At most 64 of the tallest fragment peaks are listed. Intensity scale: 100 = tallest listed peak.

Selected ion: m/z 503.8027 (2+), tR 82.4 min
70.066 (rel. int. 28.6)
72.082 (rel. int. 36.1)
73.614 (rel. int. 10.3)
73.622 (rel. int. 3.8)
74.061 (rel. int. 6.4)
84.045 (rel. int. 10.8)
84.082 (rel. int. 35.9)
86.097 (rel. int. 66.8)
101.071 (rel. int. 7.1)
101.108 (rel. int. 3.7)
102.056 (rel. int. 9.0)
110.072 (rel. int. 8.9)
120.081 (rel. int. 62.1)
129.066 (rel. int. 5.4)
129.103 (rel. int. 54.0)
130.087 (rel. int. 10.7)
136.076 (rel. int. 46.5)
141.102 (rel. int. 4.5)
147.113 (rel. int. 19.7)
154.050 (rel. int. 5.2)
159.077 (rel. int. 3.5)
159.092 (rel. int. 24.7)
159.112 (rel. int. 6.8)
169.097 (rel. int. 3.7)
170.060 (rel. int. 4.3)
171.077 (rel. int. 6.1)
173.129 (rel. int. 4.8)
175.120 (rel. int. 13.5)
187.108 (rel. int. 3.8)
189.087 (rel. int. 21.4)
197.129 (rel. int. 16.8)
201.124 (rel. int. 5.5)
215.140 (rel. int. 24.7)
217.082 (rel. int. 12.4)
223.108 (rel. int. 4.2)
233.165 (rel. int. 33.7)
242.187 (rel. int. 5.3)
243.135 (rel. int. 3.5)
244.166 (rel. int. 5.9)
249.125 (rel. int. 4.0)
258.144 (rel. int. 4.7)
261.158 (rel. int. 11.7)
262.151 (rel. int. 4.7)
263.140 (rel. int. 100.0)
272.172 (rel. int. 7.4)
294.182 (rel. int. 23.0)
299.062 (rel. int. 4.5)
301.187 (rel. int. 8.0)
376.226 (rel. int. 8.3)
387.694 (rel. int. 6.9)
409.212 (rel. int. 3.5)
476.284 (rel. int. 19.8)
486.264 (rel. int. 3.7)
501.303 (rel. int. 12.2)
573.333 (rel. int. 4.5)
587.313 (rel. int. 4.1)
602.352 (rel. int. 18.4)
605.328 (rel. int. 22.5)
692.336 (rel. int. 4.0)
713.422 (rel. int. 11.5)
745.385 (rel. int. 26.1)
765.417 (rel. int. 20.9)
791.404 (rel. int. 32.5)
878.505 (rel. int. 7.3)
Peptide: KGSILVDFK
Confidence: very high
Could also be: -
Theoretical neutral mass: 1005.5859 Da
Error: +4.9 ppm
Matched intensity: 34%
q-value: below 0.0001
From protein: DNA helicase MCM8 (Mcm8, Q9CWV1)
Protein's organism: Mus musculus
Neutral mass: 1005.591 Da
Ion assignments:
- immonium V, 72.082
- immonium K-NH3, 84.082
- immonium L/I, 86.097
- a(1), 101.108
- immonium F, 120.081
- y(1)-H2O, 129.103
- y(1)-NH3, 130.087
- y(1), 147.113
- b(2)-NH3, 169.097
- int. GSI, 258.144
- y(2), 294.182
- y(3), 409.212
- b(7), 713.422
- y(8), 878.505

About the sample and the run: The biological material was derived from Mus musculus. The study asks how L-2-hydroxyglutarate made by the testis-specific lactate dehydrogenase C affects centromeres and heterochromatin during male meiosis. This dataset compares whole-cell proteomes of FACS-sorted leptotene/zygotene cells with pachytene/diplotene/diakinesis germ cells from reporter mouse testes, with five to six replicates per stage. The peptides result from digestion with trypsin. Recorded with HCD fragmentation (instrument: Q Exactive Plus).